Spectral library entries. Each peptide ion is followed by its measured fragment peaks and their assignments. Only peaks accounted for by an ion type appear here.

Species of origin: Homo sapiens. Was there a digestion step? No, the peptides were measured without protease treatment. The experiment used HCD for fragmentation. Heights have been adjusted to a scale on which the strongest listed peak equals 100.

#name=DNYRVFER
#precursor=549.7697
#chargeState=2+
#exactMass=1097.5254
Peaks
[924.420,22] "b7"
[896.427,29] "a7"
[852.436,39] "y6-NH3"
[795.375,13] "b6"
[767.382,14] "a6"
[689.373,46] "y5-NH3"
[648.308,15] "b5"
[631.287,6] "b5-NH3"
[620.314,9] "a5"
[541.257,17] "prec-NH3 2+"
[540.765,5] "prec-H2O 2+"
[533.281,6] "internal NYRV"
[532.214,10] "b4-NH3"
[492.256,100] "y7 2+"
[483.744,15] "y7-NH3 2+"
[451.229,48] "y3"
[435.239,11] "y6 2+"
[434.205,11] "y3-NH3"
[426.723,6] "y6-NH3 2+"
[353.704,8] "y5 2+"
[345.190,6] "y5-NH3 2+"
[304.162,18] "y2"
[287.135,13] "y2-NH3"
[277.118,6] "internal FE"
[230.077,42] "b2"
[213.051,10] "b2-NH3"
[212.066,6] "b2-H2O"
[202.083,15] "a2"
[175.119,88] "y1"
[158.092,17] "y1-NH3"
[136.076,45] "imm(Y)"
[120.081,25] "imm(F)"
[112.087,19] "imm(R-NH3)"
[102.055,8] "imm(E)"
$$$$
Confidence in the match: near certain, 99%

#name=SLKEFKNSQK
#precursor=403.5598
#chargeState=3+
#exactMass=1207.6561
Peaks
[880.463,9] "y7"
[863.440,5] "y7-NH3"
[751.407,10] "y6"
[734.383,6] "y6-NH3"
[533.309,8] "internal KEFK"
[504.779,11] "y8 2+"
[496.261,5] "y8-NH3 2+"
[476.245,18] "y4"
[458.261,10] "b4"
[431.726,7] "y7-H2O 2+"
[362.203,9] "y3"
[258.146,8] "y2-NH3"
[201.124,8] "b2"
[173.129,59] "a2"
[147.113,18] "y1"
[130.086,16] "y1-NH3"
[129.102,100] "y1-H2O"
[120.081,8] "imm(F)"
$$$$
Confidence in the match: near certain, 99%

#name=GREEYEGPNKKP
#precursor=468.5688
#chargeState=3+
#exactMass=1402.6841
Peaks
[1161.533,15] "b10 iso1"
[1160.528,14] "b10"
[1032.425,14] "b9"
[821.342,42] "b7"
[764.317,47] "b6"
[645.322,24] "b11 2+ iso1"
[644.819,21] "b11 2+"
[636.301,29] "b11-NH3 2+"
[635.277,69] "b5"
[486.301,12] "y4"
[472.213,78] "b4"
[463.231,23] "prec-NH3 3+ iso1"
[462.897,15] "prec-NH3 3+"
[397.220,15] "internal GPNK"
[320.693,24] "y6 2+"
[292.181,16] "y5 2+"
[244.166,12] "y2"
[136.076,73] "imm(Y)"
[116.071,100] "y1"
$$$$
Confidence in the match: near certain, 99%

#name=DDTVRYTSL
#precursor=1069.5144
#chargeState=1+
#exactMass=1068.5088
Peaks
[1052.486,13] "prec-NH3"
[1051.503,26] "prec-H2O"
[954.491,58] "y8"
[937.463,4] "y8-NH3"
[936.471,3] "y8-H2O"
[851.387,3] "b7"
[839.462,100] "y7"
[834.369,5] "b7-NH3"
[821.454,5] "y7-H2O"
[750.348,3] "b6"
[738.420,4] "y6"
[733.312,8] "b6-NH3"
[639.348,5] "y5"
[622.323,14] "y5-NH3"
[587.279,21] "b5"
[570.252,12] "b5-NH3"
[559.285,4] "a5"
[431.180,5] "b4"
[413.167,11] "b4-H2O"
[357.225,3] "internal TVR"
[332.109,20] "b3"
[265.119,3] "internal YT"
[231.061,4] "b2"
[219.135,3] "y2"
[201.124,5] "y2-H2O"
$$$$
Confidence in the match: near certain, 99%